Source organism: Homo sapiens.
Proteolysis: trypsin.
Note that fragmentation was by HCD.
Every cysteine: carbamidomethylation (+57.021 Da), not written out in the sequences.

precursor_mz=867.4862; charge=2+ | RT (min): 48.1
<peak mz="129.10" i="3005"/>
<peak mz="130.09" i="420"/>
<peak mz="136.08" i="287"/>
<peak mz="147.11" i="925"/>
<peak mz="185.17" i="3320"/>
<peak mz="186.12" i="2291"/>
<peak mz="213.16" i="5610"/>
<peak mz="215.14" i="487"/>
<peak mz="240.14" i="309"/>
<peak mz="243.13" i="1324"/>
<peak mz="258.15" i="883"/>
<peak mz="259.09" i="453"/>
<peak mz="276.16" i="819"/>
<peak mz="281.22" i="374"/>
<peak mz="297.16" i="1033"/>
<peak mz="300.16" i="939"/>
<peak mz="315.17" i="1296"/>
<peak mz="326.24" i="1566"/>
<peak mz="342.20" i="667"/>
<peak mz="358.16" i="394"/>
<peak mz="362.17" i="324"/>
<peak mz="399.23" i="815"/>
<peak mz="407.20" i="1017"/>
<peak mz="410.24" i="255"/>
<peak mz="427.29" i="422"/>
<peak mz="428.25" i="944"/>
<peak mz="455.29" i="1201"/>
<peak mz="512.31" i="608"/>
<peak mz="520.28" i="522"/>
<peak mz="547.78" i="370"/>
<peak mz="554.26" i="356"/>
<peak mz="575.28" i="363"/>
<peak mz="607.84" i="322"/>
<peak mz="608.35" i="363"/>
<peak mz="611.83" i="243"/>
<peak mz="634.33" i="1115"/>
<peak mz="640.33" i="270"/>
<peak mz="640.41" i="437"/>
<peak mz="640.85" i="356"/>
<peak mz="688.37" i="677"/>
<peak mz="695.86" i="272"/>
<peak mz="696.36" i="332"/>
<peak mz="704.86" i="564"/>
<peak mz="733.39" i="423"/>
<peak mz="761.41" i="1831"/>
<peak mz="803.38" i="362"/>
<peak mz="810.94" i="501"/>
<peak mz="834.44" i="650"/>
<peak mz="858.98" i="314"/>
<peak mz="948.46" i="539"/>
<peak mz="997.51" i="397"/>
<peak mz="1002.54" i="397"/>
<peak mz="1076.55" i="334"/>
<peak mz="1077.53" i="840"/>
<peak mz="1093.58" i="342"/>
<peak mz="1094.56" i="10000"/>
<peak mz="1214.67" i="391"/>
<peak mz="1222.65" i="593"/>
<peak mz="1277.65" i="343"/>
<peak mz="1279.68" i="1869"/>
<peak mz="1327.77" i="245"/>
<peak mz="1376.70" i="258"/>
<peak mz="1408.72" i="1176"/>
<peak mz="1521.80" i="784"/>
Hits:
  IVIEGKPYTVNLMQ[Deamidated]K - 99%
Mods: deamidation on Q14; Formula: C79H132N18O23S; Monoisotopic mass: 1732.9433 Da; Mass error: +8.4 ppm; Share of listed intensity explained: 91%; Protein match: Disintegrin and metalloproteinase domain-containing protein 2 (ADAM2, Q99965); Position in protein: 49-63; Observed mass: 1732.958 Da; Order not fixed by the main ion series: none
Ions assigned:
129.10: y1-H2O
130.09: y1-NH3
136.08: immonium Y
147.11: y1
185.17: a2
186.12: internal GK
213.16: b2
215.14: internal IE-CO
243.13: internal IE
258.15: y2-H2O
276.16: y2
297.16: internal EGK-H2O
300.16: internal IEG
315.17: internal EGK
326.24: b3
342.20: internal VIE
362.17: internal PYT
399.23: internal VIEG
407.20: y3
427.29: a4
428.25: internal IEGK
455.29: b4
512.31: b5
520.28: y4
547.78: y9^2
575.28: internal PYTVN
607.84: b11^2
608.35: b11^2 iso1
611.83: y10^2
634.33: y5
640.41: b6
688.37: internal PYTVNL
695.86: y12-H2O^2
696.36: y12-H2O^2 iso1
704.86: y12^2
733.39: y6
761.41: y13^2
810.94: y14^2
834.44: y7
997.51: y8
1076.55: y9-H2O
1077.53: y9-NH3
1094.56: y9
1214.67: b11
1222.65: y10
1279.68: y11
1327.77: b12
1408.72: y12
1521.80: y13